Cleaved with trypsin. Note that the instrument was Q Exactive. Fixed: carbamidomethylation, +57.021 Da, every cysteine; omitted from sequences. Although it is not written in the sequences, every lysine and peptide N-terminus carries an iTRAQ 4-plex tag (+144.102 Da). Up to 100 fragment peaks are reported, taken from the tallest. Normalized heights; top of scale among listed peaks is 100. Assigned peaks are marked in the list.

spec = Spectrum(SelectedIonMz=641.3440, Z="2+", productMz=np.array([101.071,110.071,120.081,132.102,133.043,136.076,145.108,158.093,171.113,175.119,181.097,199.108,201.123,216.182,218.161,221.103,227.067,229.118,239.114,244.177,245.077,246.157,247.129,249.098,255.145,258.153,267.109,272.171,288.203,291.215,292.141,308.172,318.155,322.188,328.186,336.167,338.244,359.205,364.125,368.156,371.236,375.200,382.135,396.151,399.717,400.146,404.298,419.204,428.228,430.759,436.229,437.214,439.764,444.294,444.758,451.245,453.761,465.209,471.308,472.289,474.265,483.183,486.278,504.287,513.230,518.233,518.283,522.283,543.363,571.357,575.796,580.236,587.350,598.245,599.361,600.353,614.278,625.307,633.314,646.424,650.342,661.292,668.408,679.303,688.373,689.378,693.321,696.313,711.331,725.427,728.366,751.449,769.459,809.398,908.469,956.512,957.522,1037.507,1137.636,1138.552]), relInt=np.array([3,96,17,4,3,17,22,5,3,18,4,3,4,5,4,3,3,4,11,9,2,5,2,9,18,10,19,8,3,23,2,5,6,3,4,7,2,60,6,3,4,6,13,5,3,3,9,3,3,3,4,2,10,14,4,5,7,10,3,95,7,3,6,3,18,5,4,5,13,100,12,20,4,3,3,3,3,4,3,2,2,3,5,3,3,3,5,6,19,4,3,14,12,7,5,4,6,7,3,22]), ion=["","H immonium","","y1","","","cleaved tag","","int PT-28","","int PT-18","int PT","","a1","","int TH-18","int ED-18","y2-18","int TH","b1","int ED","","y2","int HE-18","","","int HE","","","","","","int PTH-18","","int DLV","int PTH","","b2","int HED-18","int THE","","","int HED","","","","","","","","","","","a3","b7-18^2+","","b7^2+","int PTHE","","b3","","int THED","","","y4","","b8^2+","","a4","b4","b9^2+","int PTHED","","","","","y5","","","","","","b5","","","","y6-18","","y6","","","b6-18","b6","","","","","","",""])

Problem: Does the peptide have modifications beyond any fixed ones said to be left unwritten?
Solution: No, none to report.

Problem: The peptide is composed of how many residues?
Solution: The peptide has 10 residues.

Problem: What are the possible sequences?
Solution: VDLVPTHEDL
P(correct): 99%
Could also be: n/a

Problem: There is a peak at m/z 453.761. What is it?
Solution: The peak at m/z 453.761 is b7^2+: the first 7 residues (VDLVPTH), charge 2+.

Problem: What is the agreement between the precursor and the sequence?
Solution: Referenced to the computed m/z of 641.3440, the error is 0.0 ppm.

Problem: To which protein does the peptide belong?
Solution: Voltage-gated purine nucleotide uniporter SLC17A9 (Slc17a9, Q8VCL5), residues 438 to 447.